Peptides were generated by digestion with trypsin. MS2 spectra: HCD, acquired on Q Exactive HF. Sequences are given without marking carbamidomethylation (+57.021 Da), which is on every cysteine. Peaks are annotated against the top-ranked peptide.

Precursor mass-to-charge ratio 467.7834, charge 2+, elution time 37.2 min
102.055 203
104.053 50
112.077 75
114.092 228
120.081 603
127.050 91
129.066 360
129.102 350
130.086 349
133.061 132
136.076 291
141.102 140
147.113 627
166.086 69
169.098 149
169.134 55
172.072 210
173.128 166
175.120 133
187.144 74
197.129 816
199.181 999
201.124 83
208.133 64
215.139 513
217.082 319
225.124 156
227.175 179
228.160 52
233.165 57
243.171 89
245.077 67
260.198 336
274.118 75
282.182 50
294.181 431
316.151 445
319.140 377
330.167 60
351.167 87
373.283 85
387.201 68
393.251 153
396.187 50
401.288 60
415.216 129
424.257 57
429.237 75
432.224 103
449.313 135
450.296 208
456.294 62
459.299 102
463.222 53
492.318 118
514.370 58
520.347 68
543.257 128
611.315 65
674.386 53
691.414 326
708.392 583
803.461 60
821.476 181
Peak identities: 147.113 y1; 294.181 y2; 393.251 y3; 492.318 y4; 708.392 y6; 821.476 y7; 227.175 b2; 129.102 y1-H2O; 130.086 y1-NH3; 803.461 y7-H2O; 199.181 a2; 316.151 SEV internal; 330.167 LSE internal; 415.216 SEVV internal; 429.237 LSEV internal; 102.055 imm E; 120.081 imm F
Sequences that fit:
1) LLSEVVFK	99%
Modifications: none; Chemical formula: C45H75N9O12; Explained intensity: 44%; Bond coverage: 6 of 7; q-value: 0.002; Order not fixed by the main ion series: S3-E4